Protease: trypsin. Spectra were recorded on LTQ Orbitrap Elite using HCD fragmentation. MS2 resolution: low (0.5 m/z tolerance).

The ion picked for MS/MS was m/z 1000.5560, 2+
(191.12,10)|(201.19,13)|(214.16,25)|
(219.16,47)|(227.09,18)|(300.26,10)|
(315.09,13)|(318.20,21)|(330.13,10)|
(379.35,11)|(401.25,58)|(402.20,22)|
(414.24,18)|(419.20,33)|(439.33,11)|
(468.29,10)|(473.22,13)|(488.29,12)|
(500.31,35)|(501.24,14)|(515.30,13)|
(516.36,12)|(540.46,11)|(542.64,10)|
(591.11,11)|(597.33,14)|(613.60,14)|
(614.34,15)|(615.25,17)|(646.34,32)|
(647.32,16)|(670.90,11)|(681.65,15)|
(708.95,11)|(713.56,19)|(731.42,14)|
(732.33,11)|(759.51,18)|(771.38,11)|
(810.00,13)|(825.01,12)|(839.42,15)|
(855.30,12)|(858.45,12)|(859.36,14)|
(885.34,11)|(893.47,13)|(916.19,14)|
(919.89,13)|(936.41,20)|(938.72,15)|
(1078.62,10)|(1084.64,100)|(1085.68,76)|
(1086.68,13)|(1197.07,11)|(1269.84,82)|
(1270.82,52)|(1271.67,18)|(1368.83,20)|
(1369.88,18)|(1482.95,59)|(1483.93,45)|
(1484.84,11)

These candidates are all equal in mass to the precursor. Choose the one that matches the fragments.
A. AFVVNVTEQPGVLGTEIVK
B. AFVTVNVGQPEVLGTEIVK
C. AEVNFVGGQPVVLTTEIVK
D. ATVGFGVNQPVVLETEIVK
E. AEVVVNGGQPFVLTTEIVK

Option B: AFVTVNVGQPEVLGTEIVK. How many b and y ions does each candidate match? 9 for A, 14 for B, 7 for C, 3 for D and 3 for E.

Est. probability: 99%
Ions assigned: a2+ at 191.12 | b2-H2O+ at 201.19 | b2+ at 219.16 | b3-H2O+ at 300.26 | b3+ at 318.20 | b4-H2O+ at 401.25 | b4-H2O+ M+1 at 402.20 | b4+ at 419.20 | y4+ at 488.29 | b5-H2O+ at 500.31 | b5-H2O+ M+1 at 501.24 | b6-H2O+ at 614.34 | y6+ at 646.34 | y6+ M+1 at 647.32 | b7+ at 731.42 | y7+ at 759.51 | b8-NH3+ at 771.38 | y8+ at 858.45 | y10+ at 1084.64 | y10+ M+1 at 1085.68 | y12+ at 1269.84 | y12+ M+1 at 1270.82 | y13+ at 1368.83 | y13+ M+1 at 1369.88 | y14+ at 1482.95 | y14+ M+1 at 1483.93